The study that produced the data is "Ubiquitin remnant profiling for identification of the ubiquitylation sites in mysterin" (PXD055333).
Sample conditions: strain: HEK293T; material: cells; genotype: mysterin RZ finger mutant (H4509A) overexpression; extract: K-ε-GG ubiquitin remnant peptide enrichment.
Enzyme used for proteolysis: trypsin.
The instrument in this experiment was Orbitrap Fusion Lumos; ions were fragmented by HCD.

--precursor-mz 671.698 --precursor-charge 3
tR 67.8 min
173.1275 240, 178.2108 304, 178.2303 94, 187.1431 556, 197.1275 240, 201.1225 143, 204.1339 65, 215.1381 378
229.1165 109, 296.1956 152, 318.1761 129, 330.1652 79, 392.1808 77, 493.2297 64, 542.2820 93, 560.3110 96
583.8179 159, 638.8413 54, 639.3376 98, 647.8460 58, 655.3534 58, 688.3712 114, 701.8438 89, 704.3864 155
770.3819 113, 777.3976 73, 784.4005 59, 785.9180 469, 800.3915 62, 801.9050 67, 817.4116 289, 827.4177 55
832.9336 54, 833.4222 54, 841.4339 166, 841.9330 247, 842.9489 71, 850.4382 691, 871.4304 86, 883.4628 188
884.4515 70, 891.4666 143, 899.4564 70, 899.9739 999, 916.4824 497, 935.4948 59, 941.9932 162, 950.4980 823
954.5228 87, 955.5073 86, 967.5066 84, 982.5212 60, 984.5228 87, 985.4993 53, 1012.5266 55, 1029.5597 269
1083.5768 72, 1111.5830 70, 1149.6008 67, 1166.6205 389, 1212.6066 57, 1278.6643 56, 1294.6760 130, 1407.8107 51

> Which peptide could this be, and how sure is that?
* ITVEYLQHIVEQK[+114.0429]NGK, probability 85%
* ITVEYLQHIVEQKNGK[+114.0429], probability 10%
These differ only in where the modification sits.

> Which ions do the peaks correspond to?
y14++ 899.97
y15++ 950.50
y13++ 850.44
a2 187.14
y7 916.48
y12++ 785.92
y9 1166.62
b2 215.14
y6 817.41
y8 1029.56
y13-NH3++ 841.93
internal TV-CO 173.13
b2-H2O 197.13
y13-H2O++ 841.43
y15-NH3++ 941.99
y9++ 583.82
y11++ 704.39
b3-H2O 296.20
internal TV 201.12
y14-NH3++ 891.47
y10 1294.68
y3 318.18
y5 688.37
internal VE 229.12
y10-NH3++ 639.34
y4 560.31
internal TVE 330.17
internal VEY 392.18
y12-NH3++ 777.40
y7-NH3 899.46
y9-NH3 1149.60
y2 204.13
internal TVEY 493.23
y6-NH3 800.39
y10++ 647.85
y10-H2O++ 638.84

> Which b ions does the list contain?
b2.

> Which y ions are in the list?
y2, y3, y4, y5, y6, y7, y8, y9, y10, y11, y12, y13, y14 and y15.

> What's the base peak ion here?
m/z 899.9739 corresponds to y14++, i.e. the last 14 residues (VEYLQHIVEQKNGK), charge 2+.

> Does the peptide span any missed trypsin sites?
None were missed.